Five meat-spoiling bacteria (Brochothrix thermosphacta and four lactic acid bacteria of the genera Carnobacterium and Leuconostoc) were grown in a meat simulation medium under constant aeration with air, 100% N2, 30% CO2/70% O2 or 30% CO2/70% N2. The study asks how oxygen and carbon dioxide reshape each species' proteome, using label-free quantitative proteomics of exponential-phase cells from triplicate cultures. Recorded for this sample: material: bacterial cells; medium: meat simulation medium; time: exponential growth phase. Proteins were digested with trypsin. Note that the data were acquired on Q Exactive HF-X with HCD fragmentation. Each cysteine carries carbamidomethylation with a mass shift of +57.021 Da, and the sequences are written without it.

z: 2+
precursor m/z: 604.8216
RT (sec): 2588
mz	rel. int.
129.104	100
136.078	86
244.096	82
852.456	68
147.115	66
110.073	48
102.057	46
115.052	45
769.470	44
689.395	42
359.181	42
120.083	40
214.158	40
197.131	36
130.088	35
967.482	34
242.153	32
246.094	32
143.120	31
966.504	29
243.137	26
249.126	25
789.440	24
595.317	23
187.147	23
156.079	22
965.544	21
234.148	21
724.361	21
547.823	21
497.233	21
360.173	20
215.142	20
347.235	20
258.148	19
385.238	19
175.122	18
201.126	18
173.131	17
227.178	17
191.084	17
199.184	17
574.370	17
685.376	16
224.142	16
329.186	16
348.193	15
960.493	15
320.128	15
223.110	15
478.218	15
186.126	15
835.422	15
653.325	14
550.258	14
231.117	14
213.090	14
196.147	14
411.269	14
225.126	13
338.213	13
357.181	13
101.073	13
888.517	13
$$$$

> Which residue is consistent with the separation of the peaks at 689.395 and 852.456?
Gap 163.061: tyrosine (Y), residue mass 163.063.

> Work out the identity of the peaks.
y1 (147.115), y2 (234.148), y3 (347.235), y5 (574.370), y6 (689.395), y7 (852.456), y8 (965.544), b2 (115.052), b3 (244.096), b4 (357.181), y1-H2O (129.104), y1-NH3 (130.088), y7-NH3 (835.422), a4 (329.186), imm(Q) (101.073), imm(E) (102.057), imm(Y) (136.078)

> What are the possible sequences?
GGELYDVQLSK (firm, 99%)

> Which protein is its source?
Penicillin-binding protein 2 (MX635_06610, A0AAW8RAS6, Carnobacterium divergens), residues 151 to 161; the same sequence is also encoded elsewhere (other genes: 1).